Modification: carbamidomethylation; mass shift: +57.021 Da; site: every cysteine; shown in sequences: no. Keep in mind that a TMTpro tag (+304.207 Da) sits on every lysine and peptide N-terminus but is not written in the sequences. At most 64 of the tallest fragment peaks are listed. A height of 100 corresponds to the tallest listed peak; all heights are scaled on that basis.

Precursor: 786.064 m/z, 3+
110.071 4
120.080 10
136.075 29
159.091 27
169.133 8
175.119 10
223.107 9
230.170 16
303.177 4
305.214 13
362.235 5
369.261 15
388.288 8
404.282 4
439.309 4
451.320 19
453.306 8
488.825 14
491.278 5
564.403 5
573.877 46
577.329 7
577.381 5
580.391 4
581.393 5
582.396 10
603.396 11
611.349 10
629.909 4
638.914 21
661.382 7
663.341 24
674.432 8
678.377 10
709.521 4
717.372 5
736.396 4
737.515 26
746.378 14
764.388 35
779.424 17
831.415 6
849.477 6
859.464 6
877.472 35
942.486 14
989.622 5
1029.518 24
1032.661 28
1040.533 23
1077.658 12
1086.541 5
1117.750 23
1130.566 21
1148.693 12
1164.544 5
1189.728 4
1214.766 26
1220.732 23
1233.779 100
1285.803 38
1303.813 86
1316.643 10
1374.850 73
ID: GWDTLYWTSYTTSTITR (confident, 99%)
Molecular formula: C102[13C]7H159N23[15N]2O33
Matched intensity: 31%
Bonds covered: 12 of 16
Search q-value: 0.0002
Source protein: Prolow-density lipoprotein receptor-related protein 1 (Lrp1, Q91ZX7)
Residues: 2294-2310
Organism: Mus musculus
Neutral mass: 2355.170 Da
Matched peaks:
* 764.388 = b4
* 877.472 = b5
* 136.075 = imm(Y)
* 159.091 = imm(W)
* 663.341 = b3
* 1029.518 = y9
* 1040.533 = b6
* 1130.566 = y10
* 779.424 = y7
* 942.486 = y8
* 746.378 = b4-H2O
* 305.214 = tag ion
* 678.377 = y6
* 175.119 = y1
* 1316.643 = y11
* 577.329 = y5
* 859.464 = b5-H2O
* 849.477 = a5
* 362.235 = b1
* 736.396 = a4

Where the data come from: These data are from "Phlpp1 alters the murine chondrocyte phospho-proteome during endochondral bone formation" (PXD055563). The sample is from Mus musculus. Conditions of this sample: material: chondrocytes; extract: total protein (unenriched); fraction: 03. Enzymatic digestion was performed using trypsin. Recorded on Orbitrap Fusion Lumos.